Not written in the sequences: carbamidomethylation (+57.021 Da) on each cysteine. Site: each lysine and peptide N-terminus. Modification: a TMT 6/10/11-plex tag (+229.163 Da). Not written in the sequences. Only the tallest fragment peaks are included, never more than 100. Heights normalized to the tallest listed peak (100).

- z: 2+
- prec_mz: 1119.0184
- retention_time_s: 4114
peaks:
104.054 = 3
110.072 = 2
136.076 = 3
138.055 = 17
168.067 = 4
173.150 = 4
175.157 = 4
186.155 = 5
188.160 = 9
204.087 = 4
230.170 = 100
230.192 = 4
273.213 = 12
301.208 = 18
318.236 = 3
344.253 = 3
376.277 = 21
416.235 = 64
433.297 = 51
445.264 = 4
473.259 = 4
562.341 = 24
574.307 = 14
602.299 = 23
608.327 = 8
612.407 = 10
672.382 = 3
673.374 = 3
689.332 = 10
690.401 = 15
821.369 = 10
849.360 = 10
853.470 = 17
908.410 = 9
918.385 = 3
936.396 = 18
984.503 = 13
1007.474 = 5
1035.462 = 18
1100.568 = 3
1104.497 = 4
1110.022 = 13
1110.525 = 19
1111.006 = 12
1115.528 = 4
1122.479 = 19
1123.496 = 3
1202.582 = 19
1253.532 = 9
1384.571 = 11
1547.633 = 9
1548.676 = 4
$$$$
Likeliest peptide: ADGESCSVSMMYQEGK (confidence 0.99)
Modifications: only the fixed ones
Monoisotopic mass: 2236.0216 Da
Precursor mass error: +0.3 ppm
Explained intensity: 81%
Protein match: Serpin family C member 1 (SERPINC1, A0ABI7WBG2)
Residues: 319-334
Measured neutral mass: 2236.022 Da
Order not fixed by the main ion series: S9-M10
Assigned peaks: 376.277 is y1+, 433.297 is y2+, 562.341 is y3+, 690.401 is y4+, 853.470 is y5+, 984.503 is y6+, 1202.582 is y8+, 301.208 is b1+, 416.235 is b2+, 473.259 is b3+, 602.299 is b4+, 689.332 is b5+, 849.360 is b6+, 936.396 is b7+, 1035.462 is b8+, 1253.532 is b10+, 1384.571 is b11+, 1547.633 is b12+, 672.382 is y4-H2O+, 673.374 is y4-NH3+, 918.385 is b7-H2O+, 1104.497 is b9-H2O+, 273.213 is a1+, 445.264 is a3+, 574.307 is a4+, 821.369 is a6+, 1007.474 is a8+, 1110.022 is p-H2O++, 104.054 is M immonium, 136.076 is Y immonium, 230.170 is intact tag, 1110.525 is p-H2O++ M+1

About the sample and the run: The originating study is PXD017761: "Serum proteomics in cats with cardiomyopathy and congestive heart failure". The sample is from Felis catus. Sample conditions: material: serum. Digestion: trypsin. Tandem mass spectra were obtained on Q Exactive.